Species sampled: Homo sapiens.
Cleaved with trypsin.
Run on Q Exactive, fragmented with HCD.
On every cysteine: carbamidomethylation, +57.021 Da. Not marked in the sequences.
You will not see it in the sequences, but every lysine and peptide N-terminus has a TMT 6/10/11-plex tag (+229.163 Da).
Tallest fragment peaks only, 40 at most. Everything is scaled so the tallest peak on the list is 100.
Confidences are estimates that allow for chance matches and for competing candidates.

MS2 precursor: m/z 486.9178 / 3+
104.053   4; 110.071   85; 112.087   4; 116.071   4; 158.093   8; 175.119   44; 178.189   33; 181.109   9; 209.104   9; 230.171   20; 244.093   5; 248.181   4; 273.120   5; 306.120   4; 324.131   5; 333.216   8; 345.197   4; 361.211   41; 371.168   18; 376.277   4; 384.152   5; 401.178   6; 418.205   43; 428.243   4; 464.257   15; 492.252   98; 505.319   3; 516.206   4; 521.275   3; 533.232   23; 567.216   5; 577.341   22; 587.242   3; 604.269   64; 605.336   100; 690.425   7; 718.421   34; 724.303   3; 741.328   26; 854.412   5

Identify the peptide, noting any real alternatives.
MMLIHADQDR
Confidence in the match: very strong, 99%

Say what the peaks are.
104.05 = imm. M | 110.07 = imm. H | 112.09 = imm. R-NH3 | 158.09 = y1-NH3 | 175.12 = y1 | 181.11 = internal HA-CO | 209.10 = internal HA | 230.17 = tag ion | 244.09 = internal DQ | 273.12 = y2-NH3 | 324.13 = internal HAD | 333.22 = a1 | 361.21 = b1 | 371.17 = y6²⁺ | 401.18 = y3-NH3 | 418.21 = y3 | 428.24 = b5²⁺ | 464.26 = a2 | 492.25 = b2 | 516.21 = y4-NH3 | 521.28 = b7²⁺ | 533.23 = y4 | 577.34 = a3 | 587.24 = y5-NH3 | 604.27 = y5 | 605.34 = b3 | 690.43 = a4 | 718.42 = b4 | 724.30 = y6-NH3 | 741.33 = y6 | 854.41 = y7

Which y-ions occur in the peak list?
y1, y3, y4, y5, y6 and y7.

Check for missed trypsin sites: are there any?
Missed cleavages: none.